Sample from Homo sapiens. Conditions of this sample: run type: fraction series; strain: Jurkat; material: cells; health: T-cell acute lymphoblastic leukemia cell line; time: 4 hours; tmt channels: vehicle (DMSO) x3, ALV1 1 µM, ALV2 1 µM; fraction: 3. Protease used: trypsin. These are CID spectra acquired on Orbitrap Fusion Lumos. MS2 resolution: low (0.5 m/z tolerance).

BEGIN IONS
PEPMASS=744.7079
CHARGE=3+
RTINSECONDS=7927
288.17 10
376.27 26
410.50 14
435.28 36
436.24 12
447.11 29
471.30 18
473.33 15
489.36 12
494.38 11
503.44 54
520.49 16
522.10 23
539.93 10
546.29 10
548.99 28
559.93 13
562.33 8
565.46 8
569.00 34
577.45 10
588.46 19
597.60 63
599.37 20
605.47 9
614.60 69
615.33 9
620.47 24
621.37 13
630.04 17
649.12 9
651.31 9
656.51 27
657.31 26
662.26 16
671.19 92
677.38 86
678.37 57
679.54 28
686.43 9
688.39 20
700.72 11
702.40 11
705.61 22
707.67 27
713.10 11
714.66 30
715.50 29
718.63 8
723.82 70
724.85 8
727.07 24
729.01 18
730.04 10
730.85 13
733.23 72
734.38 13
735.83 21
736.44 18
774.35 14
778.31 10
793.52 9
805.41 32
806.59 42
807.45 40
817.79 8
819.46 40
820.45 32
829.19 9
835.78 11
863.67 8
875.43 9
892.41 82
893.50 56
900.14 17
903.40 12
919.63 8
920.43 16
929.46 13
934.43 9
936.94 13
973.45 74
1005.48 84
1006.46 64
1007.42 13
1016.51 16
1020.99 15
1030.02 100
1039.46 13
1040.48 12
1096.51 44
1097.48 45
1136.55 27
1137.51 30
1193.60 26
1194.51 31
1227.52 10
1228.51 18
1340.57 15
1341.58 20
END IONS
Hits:
1. [TMT6plex]-LQQGYN[Deamidated]AMGFSQGGQFLR - 90%
Chemical formula: C96[13C]4H151N26[15N]O29S | Calculated monoisotopic mass: 2231.0996 Da | Cleavages seen: 13 of 17 | Protein: Palmitoyl-protein thioesterase 1 (PPT1, P50897) | Protein positions: 105-122 | Measured neutral mass: 2231.102 Da | Order not shown by the fragments: L1-Q2, G4-Y5, G14-Q15, L17-R18
Ions assigned: y2 (288.17), y3 (435.28), y3 isotope (436.24), b2 (471.30), y9++ (520.49), y4-NH3 (546.29), y10++ (548.99), b9-H2O++ (588.46), b9++ (597.60), b3 (599.37), y11++ (614.60), y5 (620.47), y5 isotope (621.37), b10++ (671.19), y6 (677.38), b12++ (778.31), y7 (805.41), b5 (819.46), y8-NH3 (875.43), y8 (892.41), y8 isotope (893.50), b6 (934.43), b16++ (973.45), b7 (1005.48), b7 isotope (1006.46), y9 (1039.46), y10 (1096.51), b8 (1136.55), b9 (1193.60), y11 (1227.52), b10 (1340.57)